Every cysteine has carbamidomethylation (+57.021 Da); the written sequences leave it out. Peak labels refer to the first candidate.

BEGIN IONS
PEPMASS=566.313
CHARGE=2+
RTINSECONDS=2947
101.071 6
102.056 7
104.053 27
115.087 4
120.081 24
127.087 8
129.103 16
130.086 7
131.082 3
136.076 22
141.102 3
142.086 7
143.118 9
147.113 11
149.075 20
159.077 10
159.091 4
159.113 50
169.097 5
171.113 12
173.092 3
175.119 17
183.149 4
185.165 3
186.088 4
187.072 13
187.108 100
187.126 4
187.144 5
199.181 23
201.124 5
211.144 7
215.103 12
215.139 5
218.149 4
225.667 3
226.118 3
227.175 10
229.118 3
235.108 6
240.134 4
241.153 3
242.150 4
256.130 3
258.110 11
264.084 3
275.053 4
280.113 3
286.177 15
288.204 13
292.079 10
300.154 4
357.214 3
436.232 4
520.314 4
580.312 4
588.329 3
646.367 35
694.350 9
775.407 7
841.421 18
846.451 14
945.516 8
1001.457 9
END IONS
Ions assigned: 102.056 = imm. E, 120.081 = imm. F, 143.118 = VA-CO internal, 159.113 = a2, 169.097 = b2-H2O, 171.113 = VA internal, 175.119 = y1, 183.149 = PL-CO internal, 187.108 = b2, 211.144 = PL internal, 286.177 = b3, 300.154 = VAE internal, 357.214 = b4, 436.232 = y3, 646.367 = y5, 775.407 = y6, 846.451 = y7, 945.516 = y8
Candidates:
* SVVAEPLFNR (0.99)
PTMs: none | Chemical formula: C51H82N14O15 | Bonds covered: 6 of 9 | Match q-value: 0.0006 | Precursor neutral mass: 1130.611 Da | Order not shown by the fragments: S1-V2, P6-L7, F8-N9

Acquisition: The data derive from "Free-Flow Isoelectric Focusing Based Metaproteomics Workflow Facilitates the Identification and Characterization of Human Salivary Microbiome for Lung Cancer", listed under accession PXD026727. A metaproteomics workflow combining differential centrifugation, filtration and free-flow isoelectric focusing (FFIEF) was developed to reduce host interference and enrich low-abundant bacteria in saliva. Pooled saliva microbiome samples from healthy subjects and lung cancer patients were fractionated into 8 FFIEF fractions and compared to characterise lung cancer-associated bacteria and functions. Enzyme used for proteolysis: trypsin. Tandem mass spectra were obtained on Q Exactive Plus by means of HCD fragmentation.